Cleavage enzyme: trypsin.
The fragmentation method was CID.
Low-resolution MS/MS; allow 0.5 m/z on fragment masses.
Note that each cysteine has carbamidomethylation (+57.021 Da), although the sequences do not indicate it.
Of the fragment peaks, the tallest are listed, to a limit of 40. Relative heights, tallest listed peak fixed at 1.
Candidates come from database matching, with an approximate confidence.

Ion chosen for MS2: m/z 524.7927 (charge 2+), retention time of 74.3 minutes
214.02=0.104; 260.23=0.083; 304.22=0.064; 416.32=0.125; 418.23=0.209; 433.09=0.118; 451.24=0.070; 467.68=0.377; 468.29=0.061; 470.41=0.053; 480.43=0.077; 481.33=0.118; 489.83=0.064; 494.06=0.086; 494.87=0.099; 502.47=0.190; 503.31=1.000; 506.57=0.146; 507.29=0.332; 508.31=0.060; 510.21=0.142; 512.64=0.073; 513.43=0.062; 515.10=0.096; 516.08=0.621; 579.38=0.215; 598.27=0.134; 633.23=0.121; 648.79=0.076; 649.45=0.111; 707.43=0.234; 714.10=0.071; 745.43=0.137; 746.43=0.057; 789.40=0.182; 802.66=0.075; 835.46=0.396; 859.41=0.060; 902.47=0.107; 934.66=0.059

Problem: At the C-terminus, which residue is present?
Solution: Lysine, symbol K.

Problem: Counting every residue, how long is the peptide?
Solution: A total of 9 residues.

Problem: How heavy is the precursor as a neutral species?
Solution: The expression (m/z − 1.00728) × 2 evaluates to 1047.571 Da.

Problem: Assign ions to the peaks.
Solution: 260.23 (y2 +LK) | 416.32 (y4 +GV) | 579.38 (y5 +Y) | 707.43 (y6 +Q) | 835.46 (y7 +Q) | 418.23 (y7(2+)) | 934.66 (y8 +V) | 467.68 (y8(2+)) | 214.02 (b2 +[+43.0058]-AV) | 470.41 (b4 +QQ) | 633.23 (b5 +Y) | 789.40 (b7 +GV) | 902.47 (b8 +L) | 516.08 (prec-H2O(2+))

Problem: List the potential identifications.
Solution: [+43.0058]-AVQQYGVLK
Match probability: 85%
Alternatives: none in contention

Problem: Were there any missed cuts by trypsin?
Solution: None present.

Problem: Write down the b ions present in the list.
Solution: b2, b4, b5, b7 and b8.

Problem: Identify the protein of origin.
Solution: Uncharacterized protein YukJ (yukJ, C0SPB1), residues 2 to 10.